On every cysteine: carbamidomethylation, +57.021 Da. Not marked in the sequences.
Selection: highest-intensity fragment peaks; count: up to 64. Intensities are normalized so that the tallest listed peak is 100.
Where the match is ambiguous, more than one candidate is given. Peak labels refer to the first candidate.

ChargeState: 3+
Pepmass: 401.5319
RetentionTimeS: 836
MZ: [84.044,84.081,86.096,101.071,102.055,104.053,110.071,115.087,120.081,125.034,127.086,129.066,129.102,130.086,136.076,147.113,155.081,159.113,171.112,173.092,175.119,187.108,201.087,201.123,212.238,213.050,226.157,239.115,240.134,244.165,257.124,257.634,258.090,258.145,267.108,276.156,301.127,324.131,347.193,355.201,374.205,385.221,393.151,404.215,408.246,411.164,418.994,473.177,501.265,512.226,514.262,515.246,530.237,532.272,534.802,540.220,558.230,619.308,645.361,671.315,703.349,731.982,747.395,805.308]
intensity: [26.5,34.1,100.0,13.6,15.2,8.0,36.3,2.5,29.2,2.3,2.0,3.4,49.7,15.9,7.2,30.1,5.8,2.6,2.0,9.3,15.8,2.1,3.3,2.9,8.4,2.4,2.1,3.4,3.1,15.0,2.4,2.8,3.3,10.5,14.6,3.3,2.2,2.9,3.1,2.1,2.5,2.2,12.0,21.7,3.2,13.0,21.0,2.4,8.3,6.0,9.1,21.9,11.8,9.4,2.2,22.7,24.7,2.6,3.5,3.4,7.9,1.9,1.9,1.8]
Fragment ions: 147.113 y1+; 276.156 y2+; 347.193 y3+; 404.215 y4+; 532.272 y5+; 645.361 y6+; 267.108 b2+; 324.131 b3+; 411.164 b4+; 558.230 b5+; 671.315 b6+; 129.102 y1-H2O+; 130.086 y1-NH3+; 258.145 y2-H2O+; 514.262 y5-H2O+; 515.246 y5-NH3+; 257.634 y5-H2O++; 393.151 b4-H2O+; 540.220 b5-H2O+; 239.115 a2+; 530.237 a5+; 129.066 int GA; 173.092 int AE-CO; 201.087 int AE; 257.124 int QGA; 84.044 imm E-H2O; 84.081 imm K-NH3; 86.096 imm L/I; 101.071 imm Q; 102.055 imm E; 110.071 imm H; 120.081 imm F
Call: HEGSFIQGAEK
Match probability: 0.99
Error: +0.9 ppm
Backbone bonds with an ion: 9 of 10
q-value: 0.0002
From protein: Complement component C6 (C6, P13671)
Protein positions: 429-439
Species: Homo sapiens
Observed mass: 1201.574 Da

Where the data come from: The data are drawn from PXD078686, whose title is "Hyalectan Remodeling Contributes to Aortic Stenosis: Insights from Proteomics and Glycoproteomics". The sample analysed here came from Homo sapiens. Conditions of this sample: material: aortic valve leaflet; extract: 4 M guanidine hydrochloride extract (core matrisome), deglycosylated. The protein sample was treated with trypsin for digestion. Recorded with HCD fragmentation (instrument: Q Exactive HF).